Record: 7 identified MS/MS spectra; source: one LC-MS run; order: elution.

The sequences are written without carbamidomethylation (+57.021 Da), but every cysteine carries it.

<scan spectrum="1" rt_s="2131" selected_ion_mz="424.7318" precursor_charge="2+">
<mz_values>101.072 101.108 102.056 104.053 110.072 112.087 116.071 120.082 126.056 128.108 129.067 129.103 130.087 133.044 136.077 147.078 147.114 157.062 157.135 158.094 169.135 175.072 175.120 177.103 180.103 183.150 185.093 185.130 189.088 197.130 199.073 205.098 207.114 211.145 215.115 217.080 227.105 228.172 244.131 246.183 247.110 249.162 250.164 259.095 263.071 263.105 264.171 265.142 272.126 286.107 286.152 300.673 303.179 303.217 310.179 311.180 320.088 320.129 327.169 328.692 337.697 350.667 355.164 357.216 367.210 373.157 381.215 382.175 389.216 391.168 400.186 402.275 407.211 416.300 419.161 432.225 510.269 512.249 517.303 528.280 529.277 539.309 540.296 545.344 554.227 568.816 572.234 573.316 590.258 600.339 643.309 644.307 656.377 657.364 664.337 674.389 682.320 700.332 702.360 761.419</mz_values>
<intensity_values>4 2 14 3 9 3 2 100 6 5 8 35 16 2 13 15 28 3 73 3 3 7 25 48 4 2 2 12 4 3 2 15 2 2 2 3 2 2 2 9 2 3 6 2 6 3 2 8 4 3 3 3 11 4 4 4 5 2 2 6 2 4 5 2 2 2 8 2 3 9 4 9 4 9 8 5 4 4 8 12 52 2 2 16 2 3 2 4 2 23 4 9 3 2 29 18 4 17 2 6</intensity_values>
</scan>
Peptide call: AIM(ox)DGVVK
Probability correct: 99%
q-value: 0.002; Residues the ladder does not order: G5-V6
Matched peaks: immonium K = 101.108 | immonium M = 104.053 | y1-H2O = 129.103 | y1-NH3 = 130.087 | y1 = 147.114 | a2 = 157.135 | b2 = 185.130 | y2-H2O = 228.172 | y2 = 246.183 | DGV internal = 272.126 | y7-CH4SO++ = 357.216 | y7++ = 389.216 | y4 = 402.275 | M(ox)DGV internal = 419.161 | y5 = 517.303 | y6-CH4SO = 600.339 | y6 = 664.337 | b7 = 702.360
Looks chimeric with: GFDPEQR, charge 2, m/z 424.70; its peaks: y1 = 175.120 | b2 = 205.098 | y2 = 303.179 | b3 = 320.129 | y3 = 432.225 | y4 = 529.277 | y5 = 644.307

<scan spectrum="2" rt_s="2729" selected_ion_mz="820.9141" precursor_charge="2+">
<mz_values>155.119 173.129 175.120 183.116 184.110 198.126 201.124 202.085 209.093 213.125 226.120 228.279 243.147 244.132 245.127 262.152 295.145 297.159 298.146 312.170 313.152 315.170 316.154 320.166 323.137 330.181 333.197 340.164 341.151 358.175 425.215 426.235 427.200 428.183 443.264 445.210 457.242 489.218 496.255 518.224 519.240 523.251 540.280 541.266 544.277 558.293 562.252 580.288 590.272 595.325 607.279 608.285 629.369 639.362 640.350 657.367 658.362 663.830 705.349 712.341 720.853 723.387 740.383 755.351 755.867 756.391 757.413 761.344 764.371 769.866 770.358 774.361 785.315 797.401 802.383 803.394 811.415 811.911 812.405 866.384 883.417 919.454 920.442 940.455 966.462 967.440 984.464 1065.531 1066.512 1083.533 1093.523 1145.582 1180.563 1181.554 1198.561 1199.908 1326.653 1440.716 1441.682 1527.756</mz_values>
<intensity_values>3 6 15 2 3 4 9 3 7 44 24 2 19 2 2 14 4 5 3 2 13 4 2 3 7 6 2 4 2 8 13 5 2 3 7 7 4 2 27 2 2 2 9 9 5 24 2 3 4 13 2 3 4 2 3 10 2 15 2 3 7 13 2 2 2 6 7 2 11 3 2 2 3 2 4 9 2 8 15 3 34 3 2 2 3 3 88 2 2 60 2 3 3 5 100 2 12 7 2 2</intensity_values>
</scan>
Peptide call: LSNKDVTCQVAYSR
Probability correct: 99%
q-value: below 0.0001; Protein match: Large ribosomal subunit protein uL18 (RpL5, O76190); Protein positions: 55-68; Species: Bombyx mori; Residues the ladder does not order: none
Matched peaks: a2 = 173.129 | y1 = 175.120 | b2-H2O = 183.116 | b2 = 201.124 | SN internal = 202.085 | NK internal = 243.147 | KD internal = 244.132 | y2-NH3 = 245.127 | y2 = 262.152 | b3-H2O = 297.159 | b3-NH3 = 298.146 | SNK-H2O internal = 312.170 | b3 = 315.170 | DVT internal = 316.154 | SNK internal = 330.181 | NKD internal = 358.175 | y3 = 425.215 | b4-NH3 = 426.235 | b4 = 443.264 | SNKD internal = 445.210 | NKDV internal = 457.242 | VTCQ internal = 489.218 | y4 = 496.255 | b5-H2O = 540.280 | b5-NH3 = 541.266 | b5 = 558.293 | y5 = 595.325 | a6 = 629.369 | b6 = 657.367 | y11++ = 663.830 | y12-NH3++ = 712.341 | y12++ = 720.853 | y6 = 723.387 | y13++ = 764.371 | precursor-H2O++ = 811.911 | precursor-NH3++ = 812.405 | y7-NH3 = 866.384 | y7 = 883.417 | y8-H2O = 966.462 | y8-NH3 = 967.440 | y8 = 984.464 | y9-H2O = 1065.531 | y9-NH3 = 1066.512 | y9 = 1083.533 | b10 = 1145.582 | y10-H2O = 1180.563 | y10 = 1198.561 | y11 = 1326.653 | y12 = 1440.716

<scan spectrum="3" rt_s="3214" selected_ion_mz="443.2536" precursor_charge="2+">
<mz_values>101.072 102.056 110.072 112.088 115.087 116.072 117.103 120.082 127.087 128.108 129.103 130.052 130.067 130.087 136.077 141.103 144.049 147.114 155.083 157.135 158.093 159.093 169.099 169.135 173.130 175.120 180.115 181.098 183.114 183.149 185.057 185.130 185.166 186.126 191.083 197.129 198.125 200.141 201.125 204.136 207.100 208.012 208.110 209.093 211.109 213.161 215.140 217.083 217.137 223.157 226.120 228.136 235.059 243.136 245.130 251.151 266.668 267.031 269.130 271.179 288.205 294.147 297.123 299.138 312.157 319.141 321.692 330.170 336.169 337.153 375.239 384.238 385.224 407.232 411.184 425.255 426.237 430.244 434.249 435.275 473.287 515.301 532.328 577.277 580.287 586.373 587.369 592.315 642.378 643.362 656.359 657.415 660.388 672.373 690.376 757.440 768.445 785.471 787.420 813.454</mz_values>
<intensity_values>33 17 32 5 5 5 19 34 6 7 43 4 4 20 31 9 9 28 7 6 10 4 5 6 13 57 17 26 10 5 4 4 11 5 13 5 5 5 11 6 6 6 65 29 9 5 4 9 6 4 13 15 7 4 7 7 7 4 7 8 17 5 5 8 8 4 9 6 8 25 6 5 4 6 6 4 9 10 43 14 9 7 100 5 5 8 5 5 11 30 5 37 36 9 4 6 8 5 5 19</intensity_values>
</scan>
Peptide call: QPQPFLR
Probability correct: 99%
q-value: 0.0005; Residues the ladder does not order: none
Matched peaks: a1 = 101.072 | immonium R-NH3 = 112.088 | immonium F = 120.082 | y1-NH3 = 158.093 | y1 = 175.120 | a2 = 198.125 | b2-H2O = 208.110 | b2-NH3 = 209.093 | PF-CO internal = 217.137 | b2 = 226.120 | PF internal = 245.130 | y4++ = 266.668 | y2-NH3 = 271.179 | y2 = 288.205 | b3-H2O = 336.169 | b3-NH3 = 337.153 | precursor-H2O++ = 434.249 | y3 = 435.275 | y4-NH3 = 515.301 | y4 = 532.328 | b5-H2O = 580.287 | y5-NH3 = 643.362 | y5 = 660.388 | y6 = 757.440

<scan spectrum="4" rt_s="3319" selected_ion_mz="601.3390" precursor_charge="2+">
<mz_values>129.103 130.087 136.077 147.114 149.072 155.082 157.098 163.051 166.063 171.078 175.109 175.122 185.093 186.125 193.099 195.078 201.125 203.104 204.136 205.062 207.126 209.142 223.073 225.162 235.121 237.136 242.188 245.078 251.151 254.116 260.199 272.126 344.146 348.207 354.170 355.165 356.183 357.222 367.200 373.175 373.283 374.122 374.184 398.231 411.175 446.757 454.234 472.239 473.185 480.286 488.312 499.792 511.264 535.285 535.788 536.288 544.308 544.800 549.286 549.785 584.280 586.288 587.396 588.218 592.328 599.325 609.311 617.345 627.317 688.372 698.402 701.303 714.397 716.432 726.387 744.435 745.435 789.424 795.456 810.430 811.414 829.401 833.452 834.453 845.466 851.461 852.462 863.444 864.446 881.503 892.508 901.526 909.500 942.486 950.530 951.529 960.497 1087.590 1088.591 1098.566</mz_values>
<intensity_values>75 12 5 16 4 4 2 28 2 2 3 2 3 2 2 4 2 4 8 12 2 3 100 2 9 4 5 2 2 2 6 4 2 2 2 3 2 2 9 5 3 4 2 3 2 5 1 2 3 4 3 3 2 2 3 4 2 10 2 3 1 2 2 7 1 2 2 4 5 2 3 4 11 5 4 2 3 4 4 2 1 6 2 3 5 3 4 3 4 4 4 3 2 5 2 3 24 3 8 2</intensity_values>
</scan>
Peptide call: LKDEEVDIIK
Probability correct: 99%
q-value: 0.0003; Protein match: Protein disulfide-isomerase (erp57, Q587N3); Protein positions: 410-419; Species: Bombyx mori; Residues the ladder does not order: E4-V6
Matched peaks: y1-H2O = 129.103 | y1-NH3 = 130.087 | y1 = 147.114 | b2-NH3 = 225.162 | b2 = 242.188 | y2 = 260.199 | EVD internal = 344.146 | KDE-H2O internal = 355.165 | KDE internal = 373.175 | y3 = 373.283 | DEE internal = 374.122 | y8-NH3++ = 472.239 | y4 = 488.312 | y9-NH3++ = 536.288 | y9++ = 544.800 | b7 = 829.401 | y7 = 845.466 | b8 = 942.486 | y8 = 960.497 | y9 = 1088.591

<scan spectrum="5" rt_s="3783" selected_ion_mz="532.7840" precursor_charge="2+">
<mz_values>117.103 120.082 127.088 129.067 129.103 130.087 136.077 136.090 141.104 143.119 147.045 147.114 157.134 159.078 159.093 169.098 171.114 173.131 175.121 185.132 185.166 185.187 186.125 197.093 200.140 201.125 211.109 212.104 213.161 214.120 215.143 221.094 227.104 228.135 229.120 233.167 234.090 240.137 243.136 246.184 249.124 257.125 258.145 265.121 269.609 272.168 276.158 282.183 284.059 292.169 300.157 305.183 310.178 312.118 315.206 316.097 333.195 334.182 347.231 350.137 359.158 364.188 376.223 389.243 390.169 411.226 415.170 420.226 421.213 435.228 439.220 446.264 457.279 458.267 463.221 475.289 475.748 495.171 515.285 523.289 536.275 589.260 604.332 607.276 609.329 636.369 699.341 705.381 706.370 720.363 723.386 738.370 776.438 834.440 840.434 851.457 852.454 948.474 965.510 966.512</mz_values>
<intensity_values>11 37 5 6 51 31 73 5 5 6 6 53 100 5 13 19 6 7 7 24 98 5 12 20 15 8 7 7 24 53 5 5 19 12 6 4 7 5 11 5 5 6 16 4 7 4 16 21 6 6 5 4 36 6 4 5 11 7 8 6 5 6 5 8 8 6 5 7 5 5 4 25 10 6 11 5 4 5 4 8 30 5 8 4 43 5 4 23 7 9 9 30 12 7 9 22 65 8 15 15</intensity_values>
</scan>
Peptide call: VNIEYGLEK
Probability correct: 90%
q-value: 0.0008; Residues the ladder does not order: V1-N2
Matched peaks: y1-H2O = 129.103 | y1-NH3 = 130.087 | immonium Y = 136.077 | y1 = 147.114 | a2 = 186.125 | b2-NH3 = 197.093 | b2 = 214.120 | y2-H2O = 258.145 | y2 = 276.158 | GLE internal = 300.157 | b3-NH3 = 310.178 | EYG internal = 350.137 | y3 = 389.243 | b4-NH3 = 439.220 | y4 = 446.264 | IEYG internal = 463.221 | y5 = 609.329 | y6-H2O = 720.363 | y6 = 738.370 | y7 = 851.457 | y8-NH3 = 948.474
Looks chimeric with: VIFTEQTVK, charge 2, m/z 532.81; its peaks: b2 = 213.161 | y2 = 246.184 | y3 = 347.231 | y4 = 475.289 | y5 = 604.332 | y6 = 705.381 | y7 = 852.454

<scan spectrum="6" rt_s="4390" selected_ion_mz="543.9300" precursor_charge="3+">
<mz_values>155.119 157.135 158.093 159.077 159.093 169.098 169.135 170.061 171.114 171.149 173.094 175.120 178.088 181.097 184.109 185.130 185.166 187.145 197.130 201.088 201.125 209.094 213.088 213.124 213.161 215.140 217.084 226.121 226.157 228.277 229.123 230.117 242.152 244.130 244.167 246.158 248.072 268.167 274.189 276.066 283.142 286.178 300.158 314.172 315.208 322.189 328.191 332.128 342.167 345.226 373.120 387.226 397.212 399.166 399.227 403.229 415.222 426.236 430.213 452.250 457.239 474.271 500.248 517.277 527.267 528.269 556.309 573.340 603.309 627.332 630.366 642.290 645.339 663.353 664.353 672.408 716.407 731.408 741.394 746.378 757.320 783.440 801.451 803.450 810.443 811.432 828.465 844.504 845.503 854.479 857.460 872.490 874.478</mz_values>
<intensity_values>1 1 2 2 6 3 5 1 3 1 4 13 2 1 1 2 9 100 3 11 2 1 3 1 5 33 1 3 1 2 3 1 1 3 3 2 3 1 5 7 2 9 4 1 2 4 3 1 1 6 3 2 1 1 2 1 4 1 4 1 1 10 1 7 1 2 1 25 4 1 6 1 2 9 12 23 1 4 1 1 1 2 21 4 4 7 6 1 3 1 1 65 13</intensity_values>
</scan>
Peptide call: DKWPDCPTLNEVR
Probability correct: 90%
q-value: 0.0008; Protein match: Cathepsin B (Q9BLI9); Protein positions: 91-103; Species: Bombyx mori; Residues the ladder does not order: D1-K2
Matched peaks: y1-NH3 = 158.093 | immonium W = 159.093 | y1 = 175.120 | b2-H2O = 226.121 | b2 = 244.130 | y2 = 274.189 | y3 = 403.229 | b3 = 430.213 | y4-NH3 = 500.248 | y4 = 517.277 | b4 = 527.267 | y5 = 630.366 | b5 = 642.290 | y6 = 731.408 | y7-H2O = 810.443 | y7-NH3 = 811.432 | y7 = 828.465

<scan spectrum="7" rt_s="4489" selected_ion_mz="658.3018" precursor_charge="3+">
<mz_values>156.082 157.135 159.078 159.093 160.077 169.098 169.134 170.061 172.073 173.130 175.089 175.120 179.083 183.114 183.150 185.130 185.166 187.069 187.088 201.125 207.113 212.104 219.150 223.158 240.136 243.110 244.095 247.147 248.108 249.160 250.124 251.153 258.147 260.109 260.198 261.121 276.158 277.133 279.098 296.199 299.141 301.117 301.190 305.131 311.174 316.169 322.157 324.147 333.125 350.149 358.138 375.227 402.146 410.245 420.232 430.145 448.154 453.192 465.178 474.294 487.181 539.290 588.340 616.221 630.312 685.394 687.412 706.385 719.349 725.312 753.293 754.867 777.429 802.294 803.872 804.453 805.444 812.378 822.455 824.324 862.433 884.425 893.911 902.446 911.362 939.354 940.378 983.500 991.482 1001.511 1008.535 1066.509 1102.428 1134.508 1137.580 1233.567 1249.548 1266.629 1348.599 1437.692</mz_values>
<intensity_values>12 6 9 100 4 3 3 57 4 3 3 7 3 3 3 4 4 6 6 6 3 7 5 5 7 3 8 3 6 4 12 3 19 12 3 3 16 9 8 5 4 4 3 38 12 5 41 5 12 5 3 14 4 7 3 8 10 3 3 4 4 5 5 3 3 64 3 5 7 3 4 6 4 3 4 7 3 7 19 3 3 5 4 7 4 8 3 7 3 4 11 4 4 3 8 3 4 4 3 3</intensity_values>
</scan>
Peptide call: WYDAGNEEWHPNVVEK
Probability correct: 99%
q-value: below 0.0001; Protein match: Glucose-methanol-choline oxidoreductase N-terminal domain-containing protein (A0A8R2R6N7); Protein positions: 155-170; Species: Bombyx mori; Residues the ladder does not order: G5-N6, E15-K16
Matched peaks: immonium W = 159.093 | GN internal = 172.073 | PN internal = 212.104 | AGN internal = 243.110 | NE internal = 244.095 | y2-H2O = 258.147 | y2 = 276.158 | YD internal = 279.098 | GNE internal = 301.117 | PNV internal = 311.174 | a2 = 322.157 | WH internal = 324.147 | b2 = 350.149 | DAGN internal = 358.138 | y3 = 375.227 | PNVV internal = 410.245 | EWH internal = 453.192 | b3 = 465.178 | y4 = 474.294 | PNVVE internal = 539.290 | y5 = 588.340 | y6 = 685.394 | y12++ = 719.349 | y13++ = 754.867 | y14-NH3++ = 803.872 | y14++ = 812.378 | y7 = 822.455 | y15++ = 893.911 | y8 = 1008.535 | y9 = 1137.580 | y10 = 1266.629 | y12 = 1437.692

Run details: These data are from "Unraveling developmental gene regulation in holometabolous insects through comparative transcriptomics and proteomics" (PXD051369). Sample organism: Bombyx mori. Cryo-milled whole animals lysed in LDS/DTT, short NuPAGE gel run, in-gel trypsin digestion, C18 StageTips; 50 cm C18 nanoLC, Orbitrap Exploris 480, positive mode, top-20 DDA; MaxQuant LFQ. Sample conditions: material: whole animal; time: egg, freshly laid (white); stage: egg. The proteins had been digested by trypsin. These are HCD spectra acquired on Orbitrap Exploris 480.